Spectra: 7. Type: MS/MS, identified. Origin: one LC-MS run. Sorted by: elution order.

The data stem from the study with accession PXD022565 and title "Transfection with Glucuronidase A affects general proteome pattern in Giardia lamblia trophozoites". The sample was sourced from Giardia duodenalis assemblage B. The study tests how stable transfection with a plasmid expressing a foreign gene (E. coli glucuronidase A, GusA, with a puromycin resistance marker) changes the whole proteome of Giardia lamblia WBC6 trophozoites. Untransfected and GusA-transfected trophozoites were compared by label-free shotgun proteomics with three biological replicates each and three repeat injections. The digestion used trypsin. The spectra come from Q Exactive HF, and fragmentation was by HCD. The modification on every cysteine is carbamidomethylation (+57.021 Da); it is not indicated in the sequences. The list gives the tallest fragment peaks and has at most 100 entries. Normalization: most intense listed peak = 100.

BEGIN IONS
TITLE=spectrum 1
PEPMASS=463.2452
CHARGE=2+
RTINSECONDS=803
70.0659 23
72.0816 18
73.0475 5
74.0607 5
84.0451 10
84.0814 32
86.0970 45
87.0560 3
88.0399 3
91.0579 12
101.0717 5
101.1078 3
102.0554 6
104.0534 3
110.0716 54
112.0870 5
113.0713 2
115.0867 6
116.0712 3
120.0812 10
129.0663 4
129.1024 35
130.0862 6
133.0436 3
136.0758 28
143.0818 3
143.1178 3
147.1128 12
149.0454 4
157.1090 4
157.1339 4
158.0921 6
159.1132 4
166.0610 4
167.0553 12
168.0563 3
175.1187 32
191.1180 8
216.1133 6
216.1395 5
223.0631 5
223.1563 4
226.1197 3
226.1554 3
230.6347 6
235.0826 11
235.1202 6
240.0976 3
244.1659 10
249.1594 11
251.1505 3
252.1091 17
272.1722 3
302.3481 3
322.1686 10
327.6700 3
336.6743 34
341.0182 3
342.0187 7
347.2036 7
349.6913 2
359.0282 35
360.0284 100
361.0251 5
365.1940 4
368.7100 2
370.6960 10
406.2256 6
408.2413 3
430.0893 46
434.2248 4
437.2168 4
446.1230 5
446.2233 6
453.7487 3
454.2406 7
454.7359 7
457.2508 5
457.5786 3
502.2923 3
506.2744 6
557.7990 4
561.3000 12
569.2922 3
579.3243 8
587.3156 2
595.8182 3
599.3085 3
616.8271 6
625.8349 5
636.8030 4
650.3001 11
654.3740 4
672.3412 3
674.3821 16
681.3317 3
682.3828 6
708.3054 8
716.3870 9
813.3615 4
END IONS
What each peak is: y1 +R (175.1187), y3 +AT (347.2036), y5 +VD (561.3000), y6 +L (674.3821), y7^2 +H (406.2256), b2 +NH (252.1091), b3 +L (365.1940), y1-18 (157.1090), y1-17 (158.0921), b2-17 (235.0826), a1 (87.0560), prec-18^2 (454.2406), prec-17^2 (454.7359), imm(V) (72.0816), imm(T) (74.0607), imm(L/I) (86.0970), imm(D) (88.0399), imm(H) (110.0716), imm(R-17) (112.0870)
What it could be:
1) NHLVDATR	secure
Monoisotopic mass: 924.4777 Da

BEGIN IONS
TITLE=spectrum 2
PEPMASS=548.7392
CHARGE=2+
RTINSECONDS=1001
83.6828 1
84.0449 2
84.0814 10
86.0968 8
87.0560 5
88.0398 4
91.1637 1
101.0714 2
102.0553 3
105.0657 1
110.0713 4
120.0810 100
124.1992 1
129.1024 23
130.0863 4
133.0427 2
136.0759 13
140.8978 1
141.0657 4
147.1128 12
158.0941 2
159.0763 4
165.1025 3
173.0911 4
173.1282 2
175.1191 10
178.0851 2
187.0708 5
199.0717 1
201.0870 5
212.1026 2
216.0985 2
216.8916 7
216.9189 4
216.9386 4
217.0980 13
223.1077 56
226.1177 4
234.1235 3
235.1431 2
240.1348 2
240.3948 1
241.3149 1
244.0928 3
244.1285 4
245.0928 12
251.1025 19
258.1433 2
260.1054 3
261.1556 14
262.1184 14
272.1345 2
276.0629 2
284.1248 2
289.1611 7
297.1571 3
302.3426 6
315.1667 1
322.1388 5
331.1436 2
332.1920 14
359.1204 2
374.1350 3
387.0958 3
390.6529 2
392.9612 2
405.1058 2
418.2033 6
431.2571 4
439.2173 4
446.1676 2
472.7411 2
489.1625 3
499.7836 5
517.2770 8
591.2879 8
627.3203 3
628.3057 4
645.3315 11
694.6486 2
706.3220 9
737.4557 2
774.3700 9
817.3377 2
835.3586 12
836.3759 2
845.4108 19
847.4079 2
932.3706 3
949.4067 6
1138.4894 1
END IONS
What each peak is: y1 +K (147.1128), y2 +N (261.1556), y3 +A (332.1920), y4 +V (431.2571), y5 +C (591.2879), y6 +D (706.3220), y7 +E (835.3586), y8 +N (949.4067), b2 +FN (262.1184), y1-18 (129.1024), y1-17 (130.0863), y2-17 (244.1285), y3-17 (315.1667), y7-18 (817.3377), b2-17 (245.0928), b3-17 (374.1350), b4-17 (489.1625), b8-18 (932.3706), a2 (234.1235), CVA internal (331.1436), NED internal (359.1204), EDC-18 internal (387.0958), EDC internal (405.1058), DCVA internal (446.1676), imm(E-18) (84.0449), imm(K-17) (84.0814), imm(N) (87.0560), imm(D) (88.0398), imm(E) (102.0553), imm(F) (120.0810), imm(C(cam)) (133.0427)
What it could be:
1) FNEDCVANK	secure
Monoisotopic mass: 1095.4655 Da
Looks chimeric with: SYAEQVENR, charge 2, m/z 548.26; its peaks: y1 (175.1191), b2 (251.1025), y2 (289.1611), b3 (322.1388), y3 (418.2033), y5 (645.3315), y6 (774.3700), y7 (845.4108)

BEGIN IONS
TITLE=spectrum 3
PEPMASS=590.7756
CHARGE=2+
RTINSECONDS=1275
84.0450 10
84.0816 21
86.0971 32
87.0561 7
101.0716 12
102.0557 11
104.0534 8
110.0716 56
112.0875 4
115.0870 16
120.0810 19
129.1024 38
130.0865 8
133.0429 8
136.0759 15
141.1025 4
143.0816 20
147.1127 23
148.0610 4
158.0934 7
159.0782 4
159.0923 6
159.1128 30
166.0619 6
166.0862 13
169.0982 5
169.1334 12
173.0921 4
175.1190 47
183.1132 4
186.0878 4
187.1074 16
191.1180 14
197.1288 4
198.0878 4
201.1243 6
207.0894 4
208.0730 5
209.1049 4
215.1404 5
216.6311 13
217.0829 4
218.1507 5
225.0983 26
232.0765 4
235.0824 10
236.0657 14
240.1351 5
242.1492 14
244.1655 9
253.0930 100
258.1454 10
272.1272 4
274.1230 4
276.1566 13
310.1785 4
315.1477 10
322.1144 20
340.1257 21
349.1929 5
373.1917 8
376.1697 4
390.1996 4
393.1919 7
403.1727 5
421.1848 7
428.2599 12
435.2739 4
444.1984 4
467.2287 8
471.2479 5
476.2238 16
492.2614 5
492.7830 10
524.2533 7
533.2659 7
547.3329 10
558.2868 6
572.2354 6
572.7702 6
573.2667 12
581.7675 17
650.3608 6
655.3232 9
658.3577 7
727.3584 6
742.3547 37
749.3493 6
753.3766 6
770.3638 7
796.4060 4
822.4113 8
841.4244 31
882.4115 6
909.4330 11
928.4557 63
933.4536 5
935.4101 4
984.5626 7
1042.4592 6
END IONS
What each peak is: y1 +R (175.1190), y3 +SM (393.1919), y4 +V (492.2614), y5 +Y (655.3232), y6 +S (742.3547), y7 +V (841.4244), y8 +S (928.4557), y9^2 +H (533.2659), b2 +DH (253.0930), b3 +S (340.1257), y1-17 (158.0934), y9-18^2 (524.2533), b2-18 (235.0824), b3-18 (322.1144), b4-18 (421.1848), a2 (225.0983), prec-18^2 (581.7675), SV-28 internal (159.1128), SV-18 internal (169.0982), SV internal (187.1074), imm(M) (104.0534), imm(H) (110.0716), imm(R-17) (112.0875), imm(Y) (136.0759)
What it could be:
1) DHSVSYVSMR	secure
Monoisotopic mass: 1179.5343 Da

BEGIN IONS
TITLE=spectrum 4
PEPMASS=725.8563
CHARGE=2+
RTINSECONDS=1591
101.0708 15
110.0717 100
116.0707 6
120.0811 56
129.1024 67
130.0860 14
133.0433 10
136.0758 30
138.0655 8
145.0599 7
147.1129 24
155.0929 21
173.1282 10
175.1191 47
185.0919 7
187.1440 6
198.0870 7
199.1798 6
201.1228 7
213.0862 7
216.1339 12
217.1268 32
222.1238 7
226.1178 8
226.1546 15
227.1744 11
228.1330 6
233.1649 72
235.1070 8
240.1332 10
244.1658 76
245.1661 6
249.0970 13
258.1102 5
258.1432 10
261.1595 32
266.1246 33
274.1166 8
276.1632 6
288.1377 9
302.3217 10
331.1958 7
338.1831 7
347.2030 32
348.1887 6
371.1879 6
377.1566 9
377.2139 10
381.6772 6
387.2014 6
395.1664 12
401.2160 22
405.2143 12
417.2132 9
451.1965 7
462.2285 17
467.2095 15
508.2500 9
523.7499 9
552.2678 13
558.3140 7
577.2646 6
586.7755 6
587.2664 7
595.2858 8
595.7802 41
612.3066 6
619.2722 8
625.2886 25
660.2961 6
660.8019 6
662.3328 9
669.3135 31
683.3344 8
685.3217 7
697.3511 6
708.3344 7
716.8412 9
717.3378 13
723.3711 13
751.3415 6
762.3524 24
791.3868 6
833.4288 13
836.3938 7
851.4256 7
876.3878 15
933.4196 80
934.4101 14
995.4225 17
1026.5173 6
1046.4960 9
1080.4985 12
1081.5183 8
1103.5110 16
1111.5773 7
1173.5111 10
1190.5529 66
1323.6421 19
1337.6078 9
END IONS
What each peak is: y1 +R (175.1191), y2 +T (276.1632), y3 +A (347.2030), y4 +D (462.2285), y5 +Y (625.2886), y6 +H (762.3524), y6^2 (381.6772), y7 +N (876.3878), y8 +G (933.4196), y8^2 (467.2095), y9 +I (1046.4960), y9^2 (523.7499), y10 +G (1103.5110), y10^2 (552.2678), y11 +S (1190.5529), y11^2 (595.7802), y12 +F (1337.6078), y12^2 (669.3135), b2 +IF (261.1595), b3 +S (348.1887), b4 +G (405.2143), y11-17 (1173.5111), y11-18^2 (586.7755), y11-17^2 (587.2664), y12-17^2 (660.8019), b4-18 (387.2014), a2 (233.1649), a4 (377.2139), prec-18^2 (716.8412), prec-17^2 (717.3378), SG internal (145.0599), GIG internal (228.1330), FS internal (235.1070), SGI-18 internal (240.1332), SGI internal (258.1432), imm(H) (110.0717), imm(F) (120.0811), imm(Y) (136.0758)
What it could be:
1) IFSGIGNHYDATR	secure
Monoisotopic mass: 1449.7001 Da
Looks chimeric with: HQELSKQPDYDKFNSLPK, charge 3, m/z 725.37; its peaks: y1 (147.1129), y2 (244.1658), b2 (266.1246), b3 (395.1664), b4 (508.2500), b6 (723.3711), y9 (1111.5773)

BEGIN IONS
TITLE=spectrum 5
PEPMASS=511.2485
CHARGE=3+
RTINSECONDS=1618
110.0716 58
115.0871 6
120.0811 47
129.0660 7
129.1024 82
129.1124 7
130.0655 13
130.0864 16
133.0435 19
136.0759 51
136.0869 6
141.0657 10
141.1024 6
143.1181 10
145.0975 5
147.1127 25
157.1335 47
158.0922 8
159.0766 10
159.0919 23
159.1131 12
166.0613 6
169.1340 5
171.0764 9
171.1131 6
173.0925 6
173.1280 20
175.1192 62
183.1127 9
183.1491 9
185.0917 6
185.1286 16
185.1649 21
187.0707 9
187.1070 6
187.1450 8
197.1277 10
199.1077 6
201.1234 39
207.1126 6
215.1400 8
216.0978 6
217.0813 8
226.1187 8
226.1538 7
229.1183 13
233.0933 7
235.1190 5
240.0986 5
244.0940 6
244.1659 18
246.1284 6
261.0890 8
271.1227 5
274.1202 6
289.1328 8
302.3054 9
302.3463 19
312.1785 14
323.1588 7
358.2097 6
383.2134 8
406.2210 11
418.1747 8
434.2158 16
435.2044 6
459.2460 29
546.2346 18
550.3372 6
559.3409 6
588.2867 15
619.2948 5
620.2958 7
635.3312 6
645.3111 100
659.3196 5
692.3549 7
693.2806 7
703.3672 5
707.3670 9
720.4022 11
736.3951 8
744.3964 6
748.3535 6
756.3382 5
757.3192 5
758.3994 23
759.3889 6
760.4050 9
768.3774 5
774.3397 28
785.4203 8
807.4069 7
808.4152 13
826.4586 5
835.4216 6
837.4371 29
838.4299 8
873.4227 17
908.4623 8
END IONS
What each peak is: y1 +R (175.1192), y2 +H (312.1785), y3 +F (459.2460), y4 +E (588.2867), y5 +G (645.3111), y5^2 (323.1588), y6 +I (758.3994), y7 +D (873.4227), b2 +CK (289.1328), b3 +E (418.1747), b4 +Q (546.2346), b5 +L (659.3196), b6 +D (774.3397), y1-17 (158.0922), b2-18 (271.1227), b6-18 (756.3382), b6-17 (757.3192), a1 (133.0435), imm(H) (110.0716), imm(F) (120.0811), imm(R) (129.1124)
What it could be:
1) CKEQLDIGEFHR	secure
Monoisotopic mass: 1530.7249 Da

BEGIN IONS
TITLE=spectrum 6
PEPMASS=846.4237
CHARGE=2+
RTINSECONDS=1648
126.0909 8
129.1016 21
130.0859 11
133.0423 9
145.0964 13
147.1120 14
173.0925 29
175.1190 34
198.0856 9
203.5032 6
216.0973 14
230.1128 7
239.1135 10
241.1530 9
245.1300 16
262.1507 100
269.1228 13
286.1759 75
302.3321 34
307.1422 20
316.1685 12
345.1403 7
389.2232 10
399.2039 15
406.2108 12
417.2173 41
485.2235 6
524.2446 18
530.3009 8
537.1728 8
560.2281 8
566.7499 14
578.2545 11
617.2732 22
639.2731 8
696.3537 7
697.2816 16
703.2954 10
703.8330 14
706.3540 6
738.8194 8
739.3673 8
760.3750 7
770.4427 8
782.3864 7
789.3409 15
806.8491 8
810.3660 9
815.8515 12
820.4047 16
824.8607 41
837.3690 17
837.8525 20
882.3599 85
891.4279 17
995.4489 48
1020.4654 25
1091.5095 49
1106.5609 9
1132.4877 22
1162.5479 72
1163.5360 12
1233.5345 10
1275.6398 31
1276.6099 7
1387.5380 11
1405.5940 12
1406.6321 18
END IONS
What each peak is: y1 +K (147.1120), y2 +C (307.1422), y3 +V (406.2108), y5 +GD (578.2545), y6 +K (706.3540), y7 +N (820.4047), y8 +A (891.4279), y9 +E (1020.4654), y10 +A (1091.5095), y11 +A (1162.5479), y12 +I (1275.6398), y13^2 +M (703.8330), y14^2 +I (760.3750), b2 +TA (173.0925), b3 +I (286.1759), b4 +M (417.2173), b5 +I (530.3009), y1-18 (129.1016), y1-17 (130.0859), b4-18 (399.2039), a2 (145.0964), a4 (389.2232), AIM internal (316.1685), imm(C(cam)) (133.0423)
What it could be:
1) TAIMIAAEANKGDVCK	secure
Monoisotopic mass: 1690.8382 Da

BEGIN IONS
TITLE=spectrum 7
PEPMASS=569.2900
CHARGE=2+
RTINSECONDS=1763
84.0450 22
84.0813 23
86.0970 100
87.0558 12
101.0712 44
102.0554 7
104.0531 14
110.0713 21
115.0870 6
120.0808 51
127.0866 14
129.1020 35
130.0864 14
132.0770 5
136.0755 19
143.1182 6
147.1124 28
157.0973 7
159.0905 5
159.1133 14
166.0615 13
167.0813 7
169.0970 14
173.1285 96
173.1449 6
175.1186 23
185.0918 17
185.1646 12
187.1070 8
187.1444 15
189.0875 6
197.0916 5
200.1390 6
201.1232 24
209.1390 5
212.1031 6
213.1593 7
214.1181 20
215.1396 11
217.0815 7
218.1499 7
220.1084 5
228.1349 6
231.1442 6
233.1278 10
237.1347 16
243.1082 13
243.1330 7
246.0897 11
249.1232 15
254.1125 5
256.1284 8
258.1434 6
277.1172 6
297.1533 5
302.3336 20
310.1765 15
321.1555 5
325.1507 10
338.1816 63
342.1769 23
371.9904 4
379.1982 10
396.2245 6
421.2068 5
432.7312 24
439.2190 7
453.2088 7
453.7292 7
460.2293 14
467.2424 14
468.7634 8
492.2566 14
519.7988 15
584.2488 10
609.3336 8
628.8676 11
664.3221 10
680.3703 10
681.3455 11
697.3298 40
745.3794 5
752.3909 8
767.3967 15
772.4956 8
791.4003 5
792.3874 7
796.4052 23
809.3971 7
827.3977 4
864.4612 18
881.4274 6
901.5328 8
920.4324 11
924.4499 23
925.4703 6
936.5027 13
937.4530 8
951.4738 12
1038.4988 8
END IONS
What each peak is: y1 +R (175.1186), y2 +Y (338.1816), y3 +D (453.2088), y4 +M (584.2488), y5 +L (697.3298), y6 +V (796.4052), y8 +NQ (1038.4988), b2 +VN (214.1181), b3 +Q (342.1769), y2-17 (321.1555), y7-18^2 (453.7292), b2-17 (197.0916), b3-17 (325.1507), imm(Q-17) (84.0450), imm(L/I) (86.0970), imm(N) (87.0558), imm(Q) (101.0712), imm(M) (104.0531), imm(Y) (136.0755)
What it could be:
1) VNQVLMDYR	secure
Monoisotopic mass: 1136.5648 Da